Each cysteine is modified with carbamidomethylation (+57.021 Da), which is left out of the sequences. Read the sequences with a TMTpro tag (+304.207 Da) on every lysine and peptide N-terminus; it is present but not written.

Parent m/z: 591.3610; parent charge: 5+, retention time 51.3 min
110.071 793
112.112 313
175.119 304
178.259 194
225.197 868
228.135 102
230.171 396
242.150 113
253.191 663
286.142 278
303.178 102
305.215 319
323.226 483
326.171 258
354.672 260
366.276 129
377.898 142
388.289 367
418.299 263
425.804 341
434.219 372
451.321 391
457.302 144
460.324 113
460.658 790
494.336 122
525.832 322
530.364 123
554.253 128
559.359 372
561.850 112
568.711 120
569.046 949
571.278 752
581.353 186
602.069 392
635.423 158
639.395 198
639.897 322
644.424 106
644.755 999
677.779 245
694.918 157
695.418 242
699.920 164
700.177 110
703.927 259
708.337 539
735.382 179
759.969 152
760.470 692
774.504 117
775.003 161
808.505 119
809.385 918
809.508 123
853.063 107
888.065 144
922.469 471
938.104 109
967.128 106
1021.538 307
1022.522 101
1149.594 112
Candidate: LKPKPIDVQVITHHMQR
Confidence: 0.99
Precursor mass error: +0.3 ppm
Intensity explained: 52%
Protein's organism: Mus musculus
Order not fixed by the main ion series: P3-K4, P5-D7
Peak annotations: b9³⁺ at 644.755; b7³⁺ at 569.046; y6 at 809.385; H immonium at 110.071; b4³⁺ at 460.658; y4 at 571.278; y5 at 708.337; y7 at 922.469; b8³⁺ at 602.069; y3 at 434.219; b2²⁺ at 425.804; tag ion at 305.215; y8 at 1021.538; y1 at 175.119; y4²⁺ at 286.142; b1 at 418.299; y5²⁺ at 354.672; internal-PID at 326.171; b10³⁺ at 677.779; y4-NH3 at 554.253; internal-KP at 530.364; y9 at 1149.594; b7²⁺ at 853.063; internal-VQ at 228.135; y2 at 303.178

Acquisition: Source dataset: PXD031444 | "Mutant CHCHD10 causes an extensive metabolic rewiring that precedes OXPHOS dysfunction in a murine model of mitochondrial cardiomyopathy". The material is from Mus musculus. Recorded for this sample: material: heart. Protein cleavage by trypsin. Recorded with HCD fragmentation (instrument: Orbitrap Fusion Lumos).